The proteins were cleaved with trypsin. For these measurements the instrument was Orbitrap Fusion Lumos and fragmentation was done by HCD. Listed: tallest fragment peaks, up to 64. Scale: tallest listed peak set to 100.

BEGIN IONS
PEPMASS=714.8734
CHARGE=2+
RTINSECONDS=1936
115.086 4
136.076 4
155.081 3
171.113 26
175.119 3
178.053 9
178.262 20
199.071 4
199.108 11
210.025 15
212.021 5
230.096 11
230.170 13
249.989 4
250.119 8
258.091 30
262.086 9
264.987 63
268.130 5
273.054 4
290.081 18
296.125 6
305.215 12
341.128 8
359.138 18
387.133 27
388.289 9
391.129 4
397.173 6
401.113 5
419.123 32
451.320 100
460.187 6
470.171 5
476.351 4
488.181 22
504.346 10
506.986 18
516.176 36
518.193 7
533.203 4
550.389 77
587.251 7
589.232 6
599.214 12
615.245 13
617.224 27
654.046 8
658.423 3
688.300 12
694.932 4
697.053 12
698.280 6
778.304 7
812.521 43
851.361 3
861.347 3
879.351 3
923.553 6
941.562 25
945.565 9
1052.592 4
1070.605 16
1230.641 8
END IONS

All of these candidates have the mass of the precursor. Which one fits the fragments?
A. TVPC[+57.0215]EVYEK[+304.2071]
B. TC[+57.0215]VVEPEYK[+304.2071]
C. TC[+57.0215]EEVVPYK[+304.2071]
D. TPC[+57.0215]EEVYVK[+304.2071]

Choose D, TPC[+57.0215]EEVYVK[+304.2071].

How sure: 99%
Peak labels: 136.076 = immonium Y, 171.113 = a2, 199.108 = b2, 230.096 = int PC[+57.0215]-CO, 258.091 = int PC[+57.0215], 262.086 = int C[+57.0215]E-CO, 290.081 = int C[+57.0215]E, 305.215 = whole tag, 341.128 = b3-H2O, 359.138 = b3, 387.133 = int PC[+57.0215]E, 401.113 = int C[+57.0215]EE-H2O, 419.123 = int C[+57.0215]EE, 451.320 = y1, 460.187 = a4, 470.171 = b4-H2O, 488.181 = b4, 516.176 = int PC[+57.0215]EE, 518.193 = int C[+57.0215]EEV, 550.389 = y2, 589.232 = a5, 599.214 = b5-H2O, 615.245 = int PC[+57.0215]EEV, 617.224 = b5, 698.280 = b6-H2O, 778.304 = int PC[+57.0215]EEVY, 812.521 = y4, 851.361 = a7, 861.347 = b7-H2O, 879.351 = b7, 923.553 = y5-H2O, 941.562 = y5, 1052.592 = y6-H2O, 1070.605 = y6, 1230.641 = y7